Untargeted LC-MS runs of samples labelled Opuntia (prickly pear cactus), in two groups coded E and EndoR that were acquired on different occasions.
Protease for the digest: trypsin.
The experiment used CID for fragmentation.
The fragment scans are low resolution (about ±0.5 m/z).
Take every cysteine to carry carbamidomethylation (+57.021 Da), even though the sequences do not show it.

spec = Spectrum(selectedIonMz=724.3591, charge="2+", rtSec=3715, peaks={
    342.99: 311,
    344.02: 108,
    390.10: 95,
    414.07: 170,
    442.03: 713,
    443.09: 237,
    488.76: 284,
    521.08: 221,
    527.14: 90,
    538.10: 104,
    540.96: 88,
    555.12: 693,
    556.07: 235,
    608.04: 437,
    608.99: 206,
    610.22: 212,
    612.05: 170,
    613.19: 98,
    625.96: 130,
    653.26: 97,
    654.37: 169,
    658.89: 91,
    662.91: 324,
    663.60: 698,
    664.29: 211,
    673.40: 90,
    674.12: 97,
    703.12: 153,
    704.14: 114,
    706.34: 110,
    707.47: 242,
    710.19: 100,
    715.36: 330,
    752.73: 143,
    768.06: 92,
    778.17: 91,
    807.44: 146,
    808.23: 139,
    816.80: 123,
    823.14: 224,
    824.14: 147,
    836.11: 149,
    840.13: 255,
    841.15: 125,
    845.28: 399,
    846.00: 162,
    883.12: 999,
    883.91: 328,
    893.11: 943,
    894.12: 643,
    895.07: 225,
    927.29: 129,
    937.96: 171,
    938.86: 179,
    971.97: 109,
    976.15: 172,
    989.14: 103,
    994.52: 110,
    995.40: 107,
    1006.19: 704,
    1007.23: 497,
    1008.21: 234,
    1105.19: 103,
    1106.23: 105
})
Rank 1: DLNVIGDISMQDK (almost certain)
Explained intensity: 49%
Bonds covered: 8 of 12
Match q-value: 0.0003
Neutral mass: 1446.704 Da
Fragment annotation:
| m/z | ion |
|---|---|
| 342.99 | b3 |
| 390.10 | y3 |
| 414.07 | a4 |
| 442.03 | b4 |
| 443.09 | b4+i |
| 521.08 | y4 |
| 527.14 | a5 |
| 538.10 | b5-17 |
| 555.12 | b5 |
| 556.07 | b5+i |
| 608.04 | y5 |
| 608.99 | y5+i |
| 610.22 | y11(2+) |
| 612.05 | b6 |
| 703.12 | y6-18 |
| 710.19 | b7-17 |
| 715.36 | prec-18(2+) |
| 836.11 | y7 |
| 893.11 | y8 |
| 894.12 | y8+i |
| 927.29 | b9 |
| 1006.19 | y9 |
| 1007.23 | y9+i |